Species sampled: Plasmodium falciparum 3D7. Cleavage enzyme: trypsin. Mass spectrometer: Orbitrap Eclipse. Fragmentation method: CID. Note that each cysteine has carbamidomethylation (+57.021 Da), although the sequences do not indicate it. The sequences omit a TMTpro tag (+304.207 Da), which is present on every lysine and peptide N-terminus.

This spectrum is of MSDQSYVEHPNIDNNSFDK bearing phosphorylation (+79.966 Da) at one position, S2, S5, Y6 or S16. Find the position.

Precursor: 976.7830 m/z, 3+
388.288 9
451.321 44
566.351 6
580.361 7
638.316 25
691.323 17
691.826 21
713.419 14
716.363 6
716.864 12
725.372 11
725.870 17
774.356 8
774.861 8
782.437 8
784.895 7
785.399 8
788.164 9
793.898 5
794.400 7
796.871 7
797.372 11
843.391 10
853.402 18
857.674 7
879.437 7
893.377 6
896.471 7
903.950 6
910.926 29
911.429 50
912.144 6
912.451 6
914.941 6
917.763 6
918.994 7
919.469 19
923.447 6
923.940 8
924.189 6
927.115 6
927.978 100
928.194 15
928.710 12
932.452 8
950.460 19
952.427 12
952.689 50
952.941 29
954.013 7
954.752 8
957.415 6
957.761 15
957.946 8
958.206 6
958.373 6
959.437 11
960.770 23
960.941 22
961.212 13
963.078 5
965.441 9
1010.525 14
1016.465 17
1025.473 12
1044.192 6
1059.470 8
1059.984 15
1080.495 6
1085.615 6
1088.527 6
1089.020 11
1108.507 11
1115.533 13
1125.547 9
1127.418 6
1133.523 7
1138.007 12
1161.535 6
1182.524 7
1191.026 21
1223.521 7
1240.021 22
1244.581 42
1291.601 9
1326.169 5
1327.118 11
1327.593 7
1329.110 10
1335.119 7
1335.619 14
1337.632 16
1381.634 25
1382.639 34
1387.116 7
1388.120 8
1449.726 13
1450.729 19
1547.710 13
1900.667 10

It is on S16, making the peptide MSDQSYVEHPNIDNNS(ph)FDK. Ion evidence (b13^2+ at 910.926, b8 at 1244.581 and b9 at 1381.634) fits S16, not Y6. Modification at S16 explains b13^2+ at 910.926, b8 at 1244.581 and b9 at 1381.634; modification at S5 does not. S16 fits b3 at 638.316, b13^2+ at 910.926 and b8 at 1244.581; the alternative, S2, fails to.

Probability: 99%
Peak annotations:
| m/z | ion |
|---|---|
| 451.321 | y1 |
| 566.351 | y2 |
| 638.316 | b3 |
| 691.323 | b9^2+ |
| 691.826 | b9^2+ M+1 |
| 713.419 | y3 |
| 725.372 | y10-H3PO4^2+ |
| 725.870 | y10-H3PO4^2+ M+1 |
| 774.356 | y10^2+ |
| 774.861 | y10^2+ M+1 |
| 782.437 | y4-H3PO4 |
| 793.898 | y11-H3PO4^2+ |
| 794.400 | y11-H3PO4^2+ M+1 |
| 796.871 | b11^2+ |
| 797.372 | b11^2+ M+1 |
| 853.402 | b5 |
| 896.471 | y5-H3PO4 |
| 910.926 | b13^2+ |
| 911.429 | b13^2+ M+1 |
| 959.437 | b14-NH3^2+ |
| 1010.525 | y6-H3PO4 |
| 1016.465 | b6 |
| 1059.470 | b16-H3PO4^2+ |
| 1108.507 | y6 |
| 1115.533 | b7 |
| 1125.547 | y7-H3PO4 |
| 1223.521 | y7 |
| 1244.581 | b8 |
| 1381.634 | b9 |
| 1382.639 | b9 M+1 |
| 1449.726 | y10-H3PO4 |
| 1450.729 | y10-H3PO4 M+1 |
| 1547.710 | y10 |